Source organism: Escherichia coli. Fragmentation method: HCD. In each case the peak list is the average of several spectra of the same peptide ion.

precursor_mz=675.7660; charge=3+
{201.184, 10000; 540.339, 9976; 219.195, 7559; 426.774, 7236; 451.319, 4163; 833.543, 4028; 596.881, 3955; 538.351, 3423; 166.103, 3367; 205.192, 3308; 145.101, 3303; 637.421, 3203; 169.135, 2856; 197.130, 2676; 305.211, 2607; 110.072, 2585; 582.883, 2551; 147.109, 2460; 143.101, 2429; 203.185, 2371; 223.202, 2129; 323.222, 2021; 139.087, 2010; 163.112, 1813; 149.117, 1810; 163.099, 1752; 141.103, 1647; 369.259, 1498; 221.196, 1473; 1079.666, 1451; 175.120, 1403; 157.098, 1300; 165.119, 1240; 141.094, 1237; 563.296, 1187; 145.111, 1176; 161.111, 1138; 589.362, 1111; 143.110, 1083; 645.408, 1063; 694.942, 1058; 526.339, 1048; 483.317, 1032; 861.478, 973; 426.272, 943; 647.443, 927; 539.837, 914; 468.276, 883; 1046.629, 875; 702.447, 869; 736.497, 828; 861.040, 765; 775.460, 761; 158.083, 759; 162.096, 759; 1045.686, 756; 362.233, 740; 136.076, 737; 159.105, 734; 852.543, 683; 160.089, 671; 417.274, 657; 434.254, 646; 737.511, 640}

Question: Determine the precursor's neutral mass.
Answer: The value is 2024.276 Da, the product of (m/z − 1.00728) and 3.

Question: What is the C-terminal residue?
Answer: K = lysine.

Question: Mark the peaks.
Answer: {"y1": 451.319, "y2": 538.351, "y3": 637.421, "y4": 736.497, "y5": 833.543, "y5^2+": 417.274, "b1": 737.511, "b1^2+": 369.259, "b2": 852.543, "b2^2+": 426.774, "b3^2+": 483.317, "b4": 1079.666, "b4^2+": 540.339, "b5^2+": 596.881, "b6^2+": 645.408, "b7^2+": 694.942, "whole tag": 305.211}

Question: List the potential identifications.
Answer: (itraq8)-K(itraq8)DLNLPVVSK(itraq8) (99%)

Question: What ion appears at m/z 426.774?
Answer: m/z 426.774 is identified as b2^2+, representing the first 2 residues (KD), charge 2+.

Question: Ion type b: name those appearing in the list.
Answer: b1, b2, b3, b4, b5, b6 and b7.